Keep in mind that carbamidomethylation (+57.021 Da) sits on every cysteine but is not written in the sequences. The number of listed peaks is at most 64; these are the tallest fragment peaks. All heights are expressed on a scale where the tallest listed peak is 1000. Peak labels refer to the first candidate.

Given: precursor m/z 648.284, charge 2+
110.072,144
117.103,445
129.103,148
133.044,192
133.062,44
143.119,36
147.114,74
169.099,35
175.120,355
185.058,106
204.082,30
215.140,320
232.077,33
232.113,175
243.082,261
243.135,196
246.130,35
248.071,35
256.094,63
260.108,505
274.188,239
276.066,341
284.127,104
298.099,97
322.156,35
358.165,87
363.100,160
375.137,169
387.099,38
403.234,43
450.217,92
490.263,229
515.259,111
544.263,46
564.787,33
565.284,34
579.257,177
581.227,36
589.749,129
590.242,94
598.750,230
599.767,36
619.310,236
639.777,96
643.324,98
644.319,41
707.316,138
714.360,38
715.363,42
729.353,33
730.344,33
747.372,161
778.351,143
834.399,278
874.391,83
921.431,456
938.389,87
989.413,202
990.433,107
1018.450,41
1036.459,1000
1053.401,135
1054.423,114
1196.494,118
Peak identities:
- 133.04: imm(C(cam))
- 175.12: y1
- 232.11: a2
- 248.07: internal-CD-CO
- 260.11: b2
- 274.19: y2
- 276.07: internal-CD
- 363.10: internal-CDS
- 375.14: b3
- 403.23: y3
- 490.26: y4
- 589.75: y10-H2O^2
- 590.24: y10-NH3^2
- 598.75: y10^2
- 619.31: y5
- 639.78: precursor-NH3^2
- 729.35: y6-H2O
- 730.34: y6-NH3
- 747.37: y6
- 834.40: y7
- 921.43: y8
- 1018.45: y9-H2O
- 1036.46: y9
- 1196.49: y10
Candidate sequences:
1. VCDSSQESEVR	confident, 99%
Molecular formula: C49H82N16O23S
Matched intensity: 56%
Protein: Dehydrogenase/reductase SDR family member 1 (DHRS1, Q96LJ7)
Protein positions: 62-72
Species: Homo sapiens

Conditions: This one is from Homo sapiens. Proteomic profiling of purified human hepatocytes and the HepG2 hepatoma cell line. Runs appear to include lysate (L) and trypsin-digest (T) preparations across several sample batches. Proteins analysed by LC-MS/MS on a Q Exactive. Sample details: method: Q Exactive, LC-MS/MS. Frag. method: HCD.